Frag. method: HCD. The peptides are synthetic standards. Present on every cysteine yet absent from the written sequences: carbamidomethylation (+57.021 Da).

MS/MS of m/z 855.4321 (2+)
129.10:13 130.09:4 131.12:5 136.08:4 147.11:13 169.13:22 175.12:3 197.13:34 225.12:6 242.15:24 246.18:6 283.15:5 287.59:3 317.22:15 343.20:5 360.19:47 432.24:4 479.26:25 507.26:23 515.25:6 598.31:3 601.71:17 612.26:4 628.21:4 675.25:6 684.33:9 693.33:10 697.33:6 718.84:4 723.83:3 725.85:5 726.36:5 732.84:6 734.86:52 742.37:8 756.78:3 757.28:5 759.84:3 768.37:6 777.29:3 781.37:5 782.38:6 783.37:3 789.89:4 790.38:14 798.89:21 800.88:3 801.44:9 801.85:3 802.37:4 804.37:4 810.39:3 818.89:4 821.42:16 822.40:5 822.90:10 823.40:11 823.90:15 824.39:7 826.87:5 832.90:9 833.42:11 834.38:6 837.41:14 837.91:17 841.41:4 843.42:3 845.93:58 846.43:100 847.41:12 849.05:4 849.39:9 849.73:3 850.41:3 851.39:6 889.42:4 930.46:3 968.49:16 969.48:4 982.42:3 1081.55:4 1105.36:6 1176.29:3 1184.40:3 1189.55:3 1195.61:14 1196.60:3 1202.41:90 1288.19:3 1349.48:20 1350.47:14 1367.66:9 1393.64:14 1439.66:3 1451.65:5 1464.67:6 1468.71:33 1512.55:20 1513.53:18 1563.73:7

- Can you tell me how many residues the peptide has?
  The peptide has 15 residues.

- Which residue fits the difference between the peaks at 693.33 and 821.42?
  The spacing of 128.09 matches lysine (K), whose residue mass is 128.09.

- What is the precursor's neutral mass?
  With 1.00728 as the proton mass, (m/z − 1.00728) × 2 = 1708.850 Da.

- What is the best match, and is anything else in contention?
  IQTGDNLFKCTDAVK (confidence 0.99)

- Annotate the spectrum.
  846.43 (precursor-H2O²⁺), 734.86 (y13²⁺), 1468.71 (y13), 242.15 (b2), 798.89 (y14²⁺), 821.42 (y7), 968.49 (y8), 317.22 (y3), 1393.64 (b12), 790.38 (y14-NH3²⁺), 1195.61 (y10), 147.11 (y1), 129.10 (y1-H2O), 693.33 (y6), 684.33 (y12²⁺), 1367.66 (y12), 742.37 (b7), 1563.73 (b14), 732.84 (b13²⁺), 782.38 (b14²⁺), 515.25 (b5), 246.18 (y2), 697.33 (b12²⁺), 1464.67 (b13), 225.12 (b2-NH3), 343.20 (b3), 725.85 (y13-H2O²⁺), 726.36 (y13-NH3²⁺), 432.24 (y4), 789.89 (y14-H2O²⁺), 889.42 (b8), 130.09 (y1-NH3), 612.26 (b6-NH3), 723.83 (b13-H2O²⁺), 598.31 (y10²⁺)